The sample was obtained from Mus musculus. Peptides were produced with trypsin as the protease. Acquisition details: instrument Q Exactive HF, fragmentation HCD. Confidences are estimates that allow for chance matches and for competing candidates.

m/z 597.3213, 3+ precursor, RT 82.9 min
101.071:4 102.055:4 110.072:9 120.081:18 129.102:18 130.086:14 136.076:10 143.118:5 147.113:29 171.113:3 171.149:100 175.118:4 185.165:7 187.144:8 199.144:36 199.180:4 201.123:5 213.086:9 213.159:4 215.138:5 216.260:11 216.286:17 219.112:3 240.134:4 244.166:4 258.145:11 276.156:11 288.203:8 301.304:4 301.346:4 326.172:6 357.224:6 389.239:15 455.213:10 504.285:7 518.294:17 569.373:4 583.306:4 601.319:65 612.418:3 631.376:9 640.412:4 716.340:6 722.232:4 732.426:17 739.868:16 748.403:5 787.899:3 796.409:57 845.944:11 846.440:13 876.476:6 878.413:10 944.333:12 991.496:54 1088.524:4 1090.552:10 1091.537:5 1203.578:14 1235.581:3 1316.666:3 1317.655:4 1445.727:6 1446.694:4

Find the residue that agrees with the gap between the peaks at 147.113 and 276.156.
That is a gap of 129.043, so it matches glutamate (E) (residue mass 129.043).

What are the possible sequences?
VVISRFPFQDPDLEK - 99%

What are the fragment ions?
101.071: imm Q | 102.055: imm E | 120.081: imm F | 129.102: y1-18 | 130.086: y1-17 | 147.113: y1 | 171.149: a2 | 185.165: VI-28 internal | 199.144: b2 | 201.123: IS internal | 213.086: DP internal | 213.159: VI internal | 258.145: y2-18 | 276.156: y2 | 326.172: PDL internal | 357.224: ISR internal | 389.239: y3 | 455.213: PDLE internal | 583.306: y5-18 | 601.319: y5 | 716.340: y6 | 739.868: y12^2 | 787.899: y13-17^2 | 796.409: y13^2 | 845.944: y14^2 | 846.440: y14^2 isotope | 1088.524: y9

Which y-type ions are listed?
y1, y2, y3, y5, y6, y9, y12, y13 and y14.

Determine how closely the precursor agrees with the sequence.
The computed m/z is 597.3210; the error is therefore +0.6 ppm.

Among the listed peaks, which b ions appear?
b2.